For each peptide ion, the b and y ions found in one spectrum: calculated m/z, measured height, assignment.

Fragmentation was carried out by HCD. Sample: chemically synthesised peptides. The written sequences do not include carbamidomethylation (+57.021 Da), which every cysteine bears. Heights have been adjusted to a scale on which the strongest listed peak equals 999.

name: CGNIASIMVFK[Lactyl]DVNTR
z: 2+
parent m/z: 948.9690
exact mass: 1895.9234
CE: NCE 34
# mass/charge, I(rel), Annotation
175.119, 331, y1
276.167, 66, y2
390.210, 151, y3
489.278, 449, y4
604.305, 233, y5
704.834, 23, b12^2
804.421, 246, y6
840.443, 56, y14^2
951.489, 660, y7
1050.558, 508, y8
1181.598, 999, y9
1294.682, 344, y10
1381.714, 853, y11
1452.752, 800, y12
1565.836, 111, y13

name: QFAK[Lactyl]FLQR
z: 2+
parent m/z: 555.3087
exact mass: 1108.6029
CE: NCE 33
# mass/charge, I(rel), Annotation
175.119, 407, y1
276.134, 73, b2
303.178, 243, y2
347.171, 125, b3
382.227, 80, y5^2
416.262, 361, y3
417.745, 23, y6^2
468.253, 8, b7^2
491.279, 10, y7^2
563.330, 999, y4
763.446, 445, y5
834.483, 999, y6
981.552, 158, y7

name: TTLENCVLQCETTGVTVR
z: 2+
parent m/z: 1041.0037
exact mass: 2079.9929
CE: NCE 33
# mass/charge, I(rel), Annotation
175.119, 341, y1
203.103, 113, b2
274.187, 78, y2
316.187, 49, b3
375.235, 331, y3
445.229, 89, b4
474.303, 39, y4
531.325, 173, y5
559.272, 90, b5
632.373, 181, y6
719.303, 72, b6
733.420, 220, y7
862.463, 228, y8
1022.494, 703, y9
1150.552, 726, y10
1263.636, 999, y11
1362.705, 364, y12
1522.735, 253, y13
1636.778, 226, y14
1765.821, 74, y15
1878.905, 34, y16

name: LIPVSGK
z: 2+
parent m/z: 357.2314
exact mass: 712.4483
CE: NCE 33
# mass/charge, I(rel), Annotation
147.113, 409, y1
204.134, 6, y2
227.175, 90, b2
244.147, 294, y5^2
291.166, 999, y3
390.235, 495, y4
487.287, 866, y5
600.372, 74, y6

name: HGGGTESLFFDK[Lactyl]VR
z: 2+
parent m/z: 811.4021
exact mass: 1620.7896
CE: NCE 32
# mass/charge, I(rel), Annotation
175.119, 999, y1
195.088, 901, b2
252.109, 63, b3
274.187, 42, y2
309.131, 48, b4
410.178, 95, b5
474.303, 261, y3
517.241, 57, b10^2
539.221, 82, b6
542.295, 30, y8^2
589.330, 83, y4
626.253, 59, b7
714.362, 42, y12^2
724.346, 38, b13^2
736.399, 178, y5
739.337, 60, b8
742.873, 22, y13^2
883.467, 212, y6
996.551, 125, y7
1033.474, 33, b10
1083.583, 318, y8
1148.501, 24, b11
1212.626, 86, y9
1313.674, 50, y10
1370.695, 89, y11
1427.717, 141, y12
1447.685, 49, b13
1484.738, 152, y13

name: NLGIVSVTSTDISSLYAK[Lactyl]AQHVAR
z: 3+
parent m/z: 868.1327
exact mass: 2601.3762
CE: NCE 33
# mass/charge, I(rel), Annotation
175.119, 131, y1
228.134, 999, b2
246.156, 128, y2
285.156, 869, b3
345.224, 107, y3
398.240, 229, b4
441.251, 20, y7^2
476.770, 19, y8^2
482.283, 159, y4
497.308, 35, b5
558.301, 21, y9^2
610.342, 144, y5
614.844, 13, y10^2
658.359, 21, y11^2
681.379, 289, y6
701.875, 33, y12^2
758.418, 42, y13^2
815.931, 24, y14^2
866.455, 66, y15^2
881.495, 255, y7
909.971, 64, y16^2
952.532, 389, y8
960.495, 146, y17^2
961.509, 71, b18^2
1010.029, 60, y18^2
1053.545, 138, y19^2
1103.079, 109, y20^2
1115.596, 520, y9
1159.621, 15, y21^2
1188.132, 43, y22^2
1228.680, 200, y10
1287.679, 60, b13
1315.712, 272, y11
1402.744, 591, y12
1515.828, 122, y13
1630.855, 98, y14
1731.902, 64, y15
1818.934, 63, y16
1919.982, 62, y17
1922.012, 20, b18

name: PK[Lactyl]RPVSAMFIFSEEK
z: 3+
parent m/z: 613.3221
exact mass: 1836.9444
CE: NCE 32
# mass/charge, I(rel), Annotation
147.113, 551, y1
227.642, 13, b3^2
276.155, 492, y2
298.176, 80, b2
320.153, 21, y5^2
325.703, 106, b5^2
369.219, 248, b6^2
376.695, 130, y6^2
404.737, 697, b7^2
405.198, 110, y3
450.229, 5, y7^2
454.277, 72, b3
470.258, 569, b8^2
492.230, 371, y4
543.792, 555, b9^2
551.330, 27, b4
600.334, 246, b10^2
639.298, 999, y5
650.398, 61, b5
673.868, 14, b11^2
737.430, 64, b6
752.383, 664, y6
770.895, 102, y13^2
781.905, 22, b13^2
808.468, 620, b7
846.427, 8, b14^2
870.953, 97, y14^2
899.451, 604, y7
939.508, 418, b8
1030.491, 229, y8
1086.576, 309, b9
1188.561, 51, y10
1199.661, 61, b10

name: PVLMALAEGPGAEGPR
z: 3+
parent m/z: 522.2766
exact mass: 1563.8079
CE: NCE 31
# mass/charge, I(rel), Annotation
136.589, 12, y2^2
165.100, 17, y3^2
175.119, 200, y1
197.128, 282, b2
272.172, 177, y2
310.213, 359, b3
329.193, 524, y3
342.177, 999, y7^2
370.688, 256, y8^2
441.253, 198, b4
458.236, 425, y4
470.728, 7, y10^2
512.290, 575, b5
529.273, 281, y5
562.788, 6, y12^2
586.294, 869, y6
625.374, 455, b6
683.347, 823, y7
696.411, 126, b7
734.385, 13, y15^2
740.369, 601, y8
825.454, 67, b8
869.411, 162, y9
882.475, 41, b9
940.448, 147, y10
1255.610, 1, y13

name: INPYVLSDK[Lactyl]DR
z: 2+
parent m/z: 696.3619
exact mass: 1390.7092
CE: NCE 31
# mass/charge, I(rel), Annotation
175.119, 334, y1
228.134, 581, b2
290.146, 17, y2
325.187, 95, b3
403.206, 73, y6^2
488.250, 84, b4
490.262, 206, y3
582.798, 391, y9^2
587.319, 76, b5
605.289, 158, y4
609.306, 29, b10^2
639.820, 26, y10^2
692.321, 713, y5
805.405, 999, y6
902.462, 8, b8
904.473, 608, y7
1067.537, 205, y8
1102.578, 6, b9
1164.589, 596, y9
1278.632, 24, y10

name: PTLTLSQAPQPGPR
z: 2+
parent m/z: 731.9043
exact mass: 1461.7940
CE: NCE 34
# mass/charge, I(rel), Annotation
175.119, 212, y1
199.108, 290, b2
272.172, 38, y2
312.192, 105, b3
413.239, 174, b4
426.246, 252, y4
526.324, 33, b5
554.305, 22, y5
651.357, 649, y6
722.394, 435, y7
850.453, 261, y8
937.485, 999, y9
1050.569, 467, y10
1151.617, 572, y11
1264.701, 266, y12
1365.749, 149, y13

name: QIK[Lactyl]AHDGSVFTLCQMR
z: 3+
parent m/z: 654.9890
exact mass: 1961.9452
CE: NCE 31
# mass/charge, I(rel), Annotation
175.119, 999, y1
242.150, 207, b2
306.159, 172, y2
434.218, 317, y3
442.266, 9, b3
455.225, 390, b8^2
504.759, 84, b9^2
513.303, 102, b4
628.817, 21, b11^2
650.362, 136, b5
808.380, 99, y6
822.410, 34, b7
909.442, 345, b8
917.951, 12, y15^2
1008.511, 247, b9
1155.579, 29, b10
1198.571, 97, y10

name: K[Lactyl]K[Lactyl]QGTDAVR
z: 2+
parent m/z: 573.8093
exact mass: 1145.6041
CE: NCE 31
# mass/charge, I(rel), Annotation
175.119, 291, y1
274.187, 56, y2
281.153, 2, y5^2
345.224, 235, y3
401.239, 398, b2
460.251, 109, y4
473.751, 62, y8^2
486.753, 3, b8^2
529.298, 159, b3
561.299, 51, y5
586.320, 13, b4
618.321, 496, y6
687.367, 101, b5
746.379, 999, y7
802.394, 11, b6
873.431, 17, b7
946.495, 267, y8
972.500, 4, b8

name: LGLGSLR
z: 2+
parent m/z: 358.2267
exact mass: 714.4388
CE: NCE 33
# mass/charge, I(rel), Annotation
171.113, 137, b2
175.119, 999, y1
288.203, 36, y2
341.218, 15, b4
375.235, 452, y3
432.257, 218, y4
545.341, 283, y5
602.362, 476, y6